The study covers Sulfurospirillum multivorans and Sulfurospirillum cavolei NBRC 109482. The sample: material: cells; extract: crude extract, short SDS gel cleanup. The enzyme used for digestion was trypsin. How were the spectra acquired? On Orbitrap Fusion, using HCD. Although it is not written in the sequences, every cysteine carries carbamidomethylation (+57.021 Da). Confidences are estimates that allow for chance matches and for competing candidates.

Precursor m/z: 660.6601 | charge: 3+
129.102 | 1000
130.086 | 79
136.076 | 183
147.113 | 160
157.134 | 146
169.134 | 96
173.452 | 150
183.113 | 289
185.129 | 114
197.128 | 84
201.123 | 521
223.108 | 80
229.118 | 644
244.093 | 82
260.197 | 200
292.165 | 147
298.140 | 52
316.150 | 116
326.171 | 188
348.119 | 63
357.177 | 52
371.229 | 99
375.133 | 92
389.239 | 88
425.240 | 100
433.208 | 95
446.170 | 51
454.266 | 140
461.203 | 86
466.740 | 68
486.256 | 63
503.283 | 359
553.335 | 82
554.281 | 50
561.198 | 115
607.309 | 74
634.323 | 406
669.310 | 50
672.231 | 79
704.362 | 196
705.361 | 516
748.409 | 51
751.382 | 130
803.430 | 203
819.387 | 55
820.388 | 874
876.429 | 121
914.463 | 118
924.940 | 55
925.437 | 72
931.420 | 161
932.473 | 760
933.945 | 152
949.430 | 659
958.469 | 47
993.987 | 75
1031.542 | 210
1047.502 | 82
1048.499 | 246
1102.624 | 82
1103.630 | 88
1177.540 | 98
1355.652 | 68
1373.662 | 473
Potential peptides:
1. LDSYKPVEVEDAMNELK [99%]
Calculated mass: 1978.9558 Da
Precursor mass error: +1.4 ppm
Intensity explained: 86%
Protein's organism: Sulfurospirillum multivorans
Fragment annotation:
129.102 | 1000 y1-H2O
130.086 | 79 y1-NH3
136.076 | 183 imm Y
147.113 | 160 y1
157.134 | 146 unknown
169.134 | 96 int(PV-CO)
173.452 | 150 unknown
183.113 | 289 unknown
185.129 | 114 unknown
197.128 | 84 int(PV)
201.123 | 521 a2
223.108 | 80 unknown
229.118 | 644 b2
244.093 | 82 int(NE)
260.197 | 200 y2
292.165 | 147 int(YK)
298.140 | 52 b3-H2O
316.150 | 116 b3
326.171 | 188 int(PVE)
348.119 | 63 unknown
357.177 | 52 int(NEL)
371.229 | 99 y3-H2O
375.133 | 92 int(MNE)
389.239 | 88 y3
425.240 | 100 int(PVEV)
433.208 | 95 unknown
446.170 | 51 int(AMNE)
454.266 | 140 int(KPVE)
461.203 | 86 b4-H2O
466.740 | 68 b8(2+)
486.256 | 63 y4-NH3
503.283 | 359 y4
553.335 | 82 unknown
554.281 | 50 int(PVEVE)
561.198 | 115 unknown
607.309 | 74 b5
634.323 | 406 y5
669.310 | 50 int(PVEVED)
672.231 | 79 unknown
704.362 | 196 b6
705.361 | 516 y6
748.409 | 51 unknown
751.382 | 130 y13(2+)
803.430 | 203 b7
819.387 | 55 unknown
820.388 | 874 y7
876.429 | 121 y15(2+)
914.463 | 118 b8-H2O
924.940 | 55 y16-H2O(2+)
925.437 | 72 y16-NH3(2+)
931.420 | 161 y8-H2O
932.473 | 760 b8
933.945 | 152 y16(2+)
949.430 | 659 y8
958.469 | 47 unknown
993.987 | 75 unknown
1031.542 | 210 b9
1047.502 | 82 unknown
1048.499 | 246 y9
1102.624 | 82 unknown
1103.630 | 88 unknown
1177.540 | 98 y10
1355.652 | 68 y12-H2O
1373.662 | 473 y12